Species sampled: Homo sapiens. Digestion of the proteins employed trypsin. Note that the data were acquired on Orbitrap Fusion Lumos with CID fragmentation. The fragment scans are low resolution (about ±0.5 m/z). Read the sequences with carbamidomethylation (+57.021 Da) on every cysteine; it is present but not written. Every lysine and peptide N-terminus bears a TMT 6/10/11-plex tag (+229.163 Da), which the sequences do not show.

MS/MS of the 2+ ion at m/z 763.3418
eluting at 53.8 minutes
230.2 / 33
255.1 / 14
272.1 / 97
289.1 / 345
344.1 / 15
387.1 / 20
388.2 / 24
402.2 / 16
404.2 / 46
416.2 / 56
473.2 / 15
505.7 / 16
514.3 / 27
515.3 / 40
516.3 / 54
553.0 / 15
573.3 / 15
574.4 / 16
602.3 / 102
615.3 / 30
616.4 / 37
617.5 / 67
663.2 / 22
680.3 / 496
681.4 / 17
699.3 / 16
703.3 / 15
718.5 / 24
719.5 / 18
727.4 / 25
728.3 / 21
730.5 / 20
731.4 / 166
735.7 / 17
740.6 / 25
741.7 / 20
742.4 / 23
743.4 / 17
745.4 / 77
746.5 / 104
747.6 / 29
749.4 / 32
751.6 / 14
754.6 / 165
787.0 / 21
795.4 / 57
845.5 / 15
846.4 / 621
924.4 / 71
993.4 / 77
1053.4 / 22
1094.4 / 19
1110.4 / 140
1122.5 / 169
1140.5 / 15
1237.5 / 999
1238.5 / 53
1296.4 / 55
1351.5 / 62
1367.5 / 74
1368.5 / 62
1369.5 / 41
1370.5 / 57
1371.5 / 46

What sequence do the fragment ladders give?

The precursor ion (m/z 763.3418, charge 2+) has a neutral mass of 1524.669 Da.

y series (read from the C-terminus; start 19.018, water plus a proton):
y2 289.1: +270.1 = tentatively N + R, order unknown
y3 404.2: +115.1 = D
y5 680.3: +276.1 = tentatively E + F, or E + M(+15.99), or L/I + Y, order unknown
y6 795.4: +115.1 = D
y7 924.4: +129.0 = E
y8 1053.4: +129.0 = E
y9 1110.4: +57.0 = G
Going from the last y ion to the whole peptide (MH+): 415.3 = W with the terminal +229.16

The b-ion series, read from the N-terminus, with a start of 1.007 (one proton):
b1 416.2: +415.2 = W with the terminal +229.16
b2 473.2: +57.0 = G
b3 602.3: +129.1 = E
b4 731.4: +129.1 = E
b5 846.4: +115.0 = D
b6 993.4: +147.0 = F
b7 1122.5: +129.1 = E
b8 1237.5: +115.0 = D
b9 1351.5: +114.0 = N
Subtract the last b ion from the whole peptide (MH+, less water): 156.2 = R

Peptide matched to the spectrum: WGEEDFEDNR, computed mass 1524.668 Da.

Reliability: 0.99
Ion assignments: [(289.1, "y2"), (404.2, "y3"), (680.3, "y5"), (795.4, "y6"), (924.4, "y7"), (1053.4, "y8"), (1110.4, "y9"), (416.2, "b1"), (473.2, "b2"), (602.3, "b3"), (731.4, "b4"), (846.4, "b5"), (993.4, "b6"), (1122.5, "b7"), (1237.5, "b8"), (1351.5, "b9"), (272.1, "y2-NH3"), (515.3, "y4-H2O"), (516.3, "y4-NH3"), (663.2, "y5-NH3"), (388.2, "a1"), (754.6, "precursor-H2O(2+)"), (681.4, "y5 isotope"), (1238.5, "b8 isotope")]